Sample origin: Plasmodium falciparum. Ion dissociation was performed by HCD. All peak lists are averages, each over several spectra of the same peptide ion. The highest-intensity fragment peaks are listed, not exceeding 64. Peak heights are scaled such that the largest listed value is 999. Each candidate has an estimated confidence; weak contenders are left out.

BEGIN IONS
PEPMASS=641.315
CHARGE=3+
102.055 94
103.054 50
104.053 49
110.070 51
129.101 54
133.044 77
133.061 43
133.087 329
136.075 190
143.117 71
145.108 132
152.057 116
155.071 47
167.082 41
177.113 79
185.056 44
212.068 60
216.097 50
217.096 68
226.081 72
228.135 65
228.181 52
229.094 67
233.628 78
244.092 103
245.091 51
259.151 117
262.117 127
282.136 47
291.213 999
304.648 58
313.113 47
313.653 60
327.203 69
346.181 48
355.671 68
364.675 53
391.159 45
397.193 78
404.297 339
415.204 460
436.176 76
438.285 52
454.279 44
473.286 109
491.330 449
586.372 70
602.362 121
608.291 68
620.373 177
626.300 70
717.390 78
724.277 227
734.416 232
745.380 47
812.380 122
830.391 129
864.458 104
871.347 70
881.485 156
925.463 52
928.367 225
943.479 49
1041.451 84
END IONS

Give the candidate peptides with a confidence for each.
(itraq4)-NSS(ph)PNFGIFNESIK(itraq4), strong

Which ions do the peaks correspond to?
291.21: y1, 415.20: b3-H3PO4, 491.33: y3, 404.30: y2, 734.42: y5, 724.28: b5, 928.37: b7, 620.37: y4, 881.49: y6, 145.11: tag ion, 830.39: b7-H3PO4, 262.12: internal NF, 602.36: y4-H2O, 259.15: b1, 864.46: y6-NH3, 244.09: internal NE, 102.06: imm(E), 1041.45: b8, 717.39: y5-NH3, 226.08: internal NE-H2O, 871.35: b6, 626.30: b5-H3PO4, 216.10: internal NE-CO, 943.48: b8-H3PO4, 346.18: b2, 391.16: internal FNE